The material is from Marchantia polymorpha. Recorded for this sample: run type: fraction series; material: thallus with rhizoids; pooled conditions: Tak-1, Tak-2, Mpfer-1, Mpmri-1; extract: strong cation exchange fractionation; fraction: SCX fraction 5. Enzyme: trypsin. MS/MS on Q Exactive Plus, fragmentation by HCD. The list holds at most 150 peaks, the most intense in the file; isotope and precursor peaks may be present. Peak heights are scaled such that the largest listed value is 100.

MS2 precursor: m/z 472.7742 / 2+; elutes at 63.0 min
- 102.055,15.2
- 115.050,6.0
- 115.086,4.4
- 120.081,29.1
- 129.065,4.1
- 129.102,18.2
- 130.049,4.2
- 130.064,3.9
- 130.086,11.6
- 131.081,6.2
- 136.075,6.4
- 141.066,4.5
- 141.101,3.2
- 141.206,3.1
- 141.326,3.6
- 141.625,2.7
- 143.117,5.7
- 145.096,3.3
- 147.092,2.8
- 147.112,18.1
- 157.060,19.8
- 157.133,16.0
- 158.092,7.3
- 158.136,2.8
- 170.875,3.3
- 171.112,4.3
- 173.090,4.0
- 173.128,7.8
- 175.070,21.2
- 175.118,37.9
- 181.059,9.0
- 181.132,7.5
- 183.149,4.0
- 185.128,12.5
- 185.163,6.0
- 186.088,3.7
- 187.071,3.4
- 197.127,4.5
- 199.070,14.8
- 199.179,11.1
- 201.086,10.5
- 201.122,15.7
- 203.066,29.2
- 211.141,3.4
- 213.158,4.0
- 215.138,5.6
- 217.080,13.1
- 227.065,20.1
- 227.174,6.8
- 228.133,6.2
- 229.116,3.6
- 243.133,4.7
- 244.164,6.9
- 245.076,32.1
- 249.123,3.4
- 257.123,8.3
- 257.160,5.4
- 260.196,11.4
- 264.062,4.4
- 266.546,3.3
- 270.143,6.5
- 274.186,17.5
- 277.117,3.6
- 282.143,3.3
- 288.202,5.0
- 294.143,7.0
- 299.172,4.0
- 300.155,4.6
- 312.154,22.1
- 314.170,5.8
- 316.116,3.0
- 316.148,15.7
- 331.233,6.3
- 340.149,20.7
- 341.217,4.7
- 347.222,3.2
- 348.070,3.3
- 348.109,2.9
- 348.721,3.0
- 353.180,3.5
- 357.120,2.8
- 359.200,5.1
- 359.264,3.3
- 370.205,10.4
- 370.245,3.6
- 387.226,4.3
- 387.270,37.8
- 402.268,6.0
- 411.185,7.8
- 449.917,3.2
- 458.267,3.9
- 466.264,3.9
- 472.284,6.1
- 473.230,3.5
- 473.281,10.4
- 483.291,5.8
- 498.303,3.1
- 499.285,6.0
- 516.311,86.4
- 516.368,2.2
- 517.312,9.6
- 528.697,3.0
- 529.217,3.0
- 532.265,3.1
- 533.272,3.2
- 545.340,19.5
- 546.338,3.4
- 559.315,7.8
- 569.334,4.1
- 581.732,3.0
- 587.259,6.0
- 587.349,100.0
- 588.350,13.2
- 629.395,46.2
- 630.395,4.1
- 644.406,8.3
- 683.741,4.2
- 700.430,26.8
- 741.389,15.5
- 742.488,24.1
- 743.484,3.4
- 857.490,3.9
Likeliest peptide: SDLLNAALK, probability 0.99
PTMs: none
Calculated mass: 943.5338 Da
Error: +0.0 ppm
Intensity explained: 26%
Backbone bonds with an ion: 7 of 8
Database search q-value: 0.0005
From protein: Mandelate racemase/muconate lactonizing enzyme C-terminal domain-containing protein (AXG93_723s1220, A0A176VBP3)
Species: Marchantia polymorpha
Peak labels: y1 147.112; y2 260.196; y3 331.233; y4 402.268; y5 516.311; y6 629.395; b2 203.066; b3 316.148; y1-H2O 129.102; y1-NH3 130.086; y5-NH3 499.285; a2 175.070; int. NAA 257.123; int. LNA 299.172; int. LLN 341.217; int. LNAA 370.205; y5 M+1 517.312; y6 M+1 630.395